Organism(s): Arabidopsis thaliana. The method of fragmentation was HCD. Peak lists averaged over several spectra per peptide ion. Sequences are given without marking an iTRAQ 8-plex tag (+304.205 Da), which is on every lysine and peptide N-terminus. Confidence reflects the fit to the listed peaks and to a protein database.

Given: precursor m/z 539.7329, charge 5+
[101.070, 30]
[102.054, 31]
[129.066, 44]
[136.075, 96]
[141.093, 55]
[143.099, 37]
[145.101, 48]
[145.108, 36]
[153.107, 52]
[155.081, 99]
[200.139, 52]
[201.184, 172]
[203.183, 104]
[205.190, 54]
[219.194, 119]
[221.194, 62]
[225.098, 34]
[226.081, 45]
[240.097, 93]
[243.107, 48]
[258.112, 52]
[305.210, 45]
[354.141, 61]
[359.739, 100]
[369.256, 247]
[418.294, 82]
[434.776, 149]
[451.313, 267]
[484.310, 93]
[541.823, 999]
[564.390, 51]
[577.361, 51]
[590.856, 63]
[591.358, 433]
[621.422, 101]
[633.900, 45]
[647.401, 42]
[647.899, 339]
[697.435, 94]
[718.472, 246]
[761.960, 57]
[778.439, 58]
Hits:
1. KMVDVLVEQNIVPGIK (secure)
Modifications: only the fixed ones; Chemical formula: C101[13C]21H212N29[15N]3O32S; Theoretical neutral mass: 2693.6282 Da; Share of listed intensity explained: 68%; Bonds covered: 11 of 15; Order taken from the database: Q9-V12, G14-I15
Fragment annotation: 541.823 = b4^2+; 591.358 = b5^2+; 647.899 = b6^2+; 451.313 = y1; 369.256 = b1^2+; 718.472 = y4; 434.776 = b2^2+; 621.422 = y3; 359.739 = y4^2+; 155.081 = internal PG; 697.435 = b7^2+; 484.310 = b3^2+; 761.960 = b8^2+; 243.107 = internal QN; 305.210 = cleaved tag; 102.054 = imm E; 101.070 = imm Q